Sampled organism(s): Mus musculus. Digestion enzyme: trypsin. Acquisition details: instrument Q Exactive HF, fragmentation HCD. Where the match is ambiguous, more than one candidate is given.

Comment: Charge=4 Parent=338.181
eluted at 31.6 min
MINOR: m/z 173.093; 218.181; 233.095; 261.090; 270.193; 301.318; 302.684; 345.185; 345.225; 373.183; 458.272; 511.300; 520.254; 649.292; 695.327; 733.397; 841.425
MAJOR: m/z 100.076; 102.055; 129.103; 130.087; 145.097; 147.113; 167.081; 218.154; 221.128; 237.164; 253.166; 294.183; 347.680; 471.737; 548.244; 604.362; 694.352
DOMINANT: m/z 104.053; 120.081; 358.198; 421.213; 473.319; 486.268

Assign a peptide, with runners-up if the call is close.
1. LRSEMEMGLRK [confident, 99%]

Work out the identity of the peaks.
147.113 y(1), 473.319 y(4), 237.164 y(4)(2+), 604.362 y(5), 302.684 y(5)(2+), 733.397 y(6), 270.193 b(2), 486.268 b(4), 129.103 y(1)-18, 130.087 y(1)-17, 358.198 y(6)-18(2+), 253.166 b(2)-17, 458.272 a(4), 373.183 RSE internal, 102.055 Imm-E, 104.053 Imm-M

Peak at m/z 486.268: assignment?
m/z 486.268, ion b(4), the first 4 residues (LRSE), charge 1+.

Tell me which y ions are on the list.
y1, y4, y5 and y6.

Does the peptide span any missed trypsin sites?
After R2 and R10; 2 in total.